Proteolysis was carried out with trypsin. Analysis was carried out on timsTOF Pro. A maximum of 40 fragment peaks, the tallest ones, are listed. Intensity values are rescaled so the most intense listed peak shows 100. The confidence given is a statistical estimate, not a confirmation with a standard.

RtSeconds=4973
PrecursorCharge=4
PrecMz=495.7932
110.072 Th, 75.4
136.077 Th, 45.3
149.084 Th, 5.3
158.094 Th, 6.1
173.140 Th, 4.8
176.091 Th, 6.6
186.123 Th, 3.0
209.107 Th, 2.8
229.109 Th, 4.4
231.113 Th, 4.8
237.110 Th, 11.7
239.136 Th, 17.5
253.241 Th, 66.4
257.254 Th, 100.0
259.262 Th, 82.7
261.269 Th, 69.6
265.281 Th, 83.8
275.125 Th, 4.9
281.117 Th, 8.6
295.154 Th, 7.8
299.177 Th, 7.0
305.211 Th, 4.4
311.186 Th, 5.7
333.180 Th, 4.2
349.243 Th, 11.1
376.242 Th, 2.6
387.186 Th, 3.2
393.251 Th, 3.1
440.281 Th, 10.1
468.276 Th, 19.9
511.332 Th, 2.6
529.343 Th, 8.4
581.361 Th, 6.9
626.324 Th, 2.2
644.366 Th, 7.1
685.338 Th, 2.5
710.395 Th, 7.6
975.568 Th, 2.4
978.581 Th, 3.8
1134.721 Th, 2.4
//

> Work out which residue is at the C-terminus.
Residue: arginine (R).

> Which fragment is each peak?
y4	529.34
y5 +D	644.37
b1 +[TMTpro]-Y	468.28
b2 +L	581.36
b3 +E	710.40
y1-NH3	158.09
y4-H2O	511.33
a1	440.28
imm(H)	110.07
imm(Y)	136.08
tag ion	305.21

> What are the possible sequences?
[TMTpro]-YLEHGK[TMTpro]DQLLR
Match probability: 99%
Not ruled out: none in contention

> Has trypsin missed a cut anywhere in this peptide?
missed=1; after K6.

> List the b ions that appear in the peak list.
b1, b2 and b3.